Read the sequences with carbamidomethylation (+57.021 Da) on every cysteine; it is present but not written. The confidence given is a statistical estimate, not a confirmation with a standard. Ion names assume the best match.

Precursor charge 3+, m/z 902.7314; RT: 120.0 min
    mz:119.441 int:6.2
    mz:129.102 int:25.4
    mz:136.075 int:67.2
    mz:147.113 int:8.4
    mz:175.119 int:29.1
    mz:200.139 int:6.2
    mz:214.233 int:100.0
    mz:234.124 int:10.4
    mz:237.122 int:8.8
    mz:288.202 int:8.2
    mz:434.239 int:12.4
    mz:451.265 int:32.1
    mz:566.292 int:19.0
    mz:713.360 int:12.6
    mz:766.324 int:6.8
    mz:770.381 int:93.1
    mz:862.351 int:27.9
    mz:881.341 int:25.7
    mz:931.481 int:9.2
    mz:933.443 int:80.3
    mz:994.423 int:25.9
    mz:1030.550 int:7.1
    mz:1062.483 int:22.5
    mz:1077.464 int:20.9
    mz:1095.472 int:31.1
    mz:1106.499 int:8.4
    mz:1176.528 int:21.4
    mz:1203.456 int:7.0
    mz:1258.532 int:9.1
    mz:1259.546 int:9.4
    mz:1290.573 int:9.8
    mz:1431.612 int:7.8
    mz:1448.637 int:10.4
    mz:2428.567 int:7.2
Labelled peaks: 175.119 = y1, 288.202 = y2, 451.265 = y3, 566.292 = y4, 713.360 = y5, 770.381 = y6, 933.443 = y7, 1062.483 = y8, 1176.528 = y9, 1290.573 = y10, 1448.637 = y12, 200.139 = b2, 766.324 = b6, 881.341 = b7, 994.423 = b8, 1095.472 = b9, 1258.532 = b10, 434.239 = y3-NH3, 1431.612 = y12-NH3, 1077.464 = b9-H2O, 136.075 = immonium Y, 1259.546 = b10 13C
Assignment: KAQYDCDITYGTNNEYGFDYLR
Conf.: very strong
PTMs: only the fixed ones
Chemical formula: C119H168N30O41S
Precursor mass error: +0.7 ppm
Explained intensity: 71%
Bond coverage: 16 of 21
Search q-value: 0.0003
Precursor neutral mass: 2705.172 Da

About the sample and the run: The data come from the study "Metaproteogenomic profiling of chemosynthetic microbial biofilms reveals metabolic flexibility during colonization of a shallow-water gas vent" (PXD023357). Sample details: organism: microbial mat metagenome (Epsilon- and Gammaproteobacteria); material: filamentous microbial biofilm; setting: shallow-water marine gas vent, about 3 m depth; extract: total protein, Laemmli buffer and urea, in-gel trypsin digest; method: label-free nanoLC-MS/MS, C18, Q Exactive HF, data-dependent acquisition. The proteins underwent trypsin digestion.